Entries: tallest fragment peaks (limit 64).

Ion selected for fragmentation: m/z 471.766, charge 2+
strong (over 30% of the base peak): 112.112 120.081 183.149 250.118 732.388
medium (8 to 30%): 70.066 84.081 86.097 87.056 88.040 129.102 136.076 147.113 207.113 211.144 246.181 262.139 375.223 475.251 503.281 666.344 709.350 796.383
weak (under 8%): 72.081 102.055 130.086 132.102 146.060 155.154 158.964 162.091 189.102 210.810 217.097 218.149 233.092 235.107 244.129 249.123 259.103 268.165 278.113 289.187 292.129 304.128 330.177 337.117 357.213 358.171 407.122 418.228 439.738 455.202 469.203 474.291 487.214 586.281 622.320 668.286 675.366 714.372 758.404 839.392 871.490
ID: (+26)-ALGSNVEVK
P(correct): 45%
Marked peaks: a2 183.149, y7 732.388, L/I immonium 86.097, a1 70.066, y1-H2O 129.102, y1 147.113, b2 211.144, y2 246.181, y3 375.223, K-NH3 immonium 84.081, N immonium 87.056, V immonium 72.081, internal-GSNV 358.171, y1-NH3 130.086, y3-H2O 357.213, internal-GSN 259.103, y6 675.366, b3 268.165, y7-H2O 714.372, y4 474.291, E immonium 102.055

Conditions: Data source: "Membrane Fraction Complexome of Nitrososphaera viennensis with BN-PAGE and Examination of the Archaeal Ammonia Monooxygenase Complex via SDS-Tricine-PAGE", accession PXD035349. The analysed material came from Nitrososphaera viennensis EN76. Sample conditions: strain: EN76; material: membrane fraction; medium: freshwater medium with ammonium chloride and pyruvate; setting: continuous bioreactor culture; extract: n-dodecyl-beta-D-maltoside solubilised membrane proteins, gel bands. Digestion: trypsin. Mass spectrometer used: Q Exactive HF. Charge deconvolution was applied to those fragments whose charge was readable.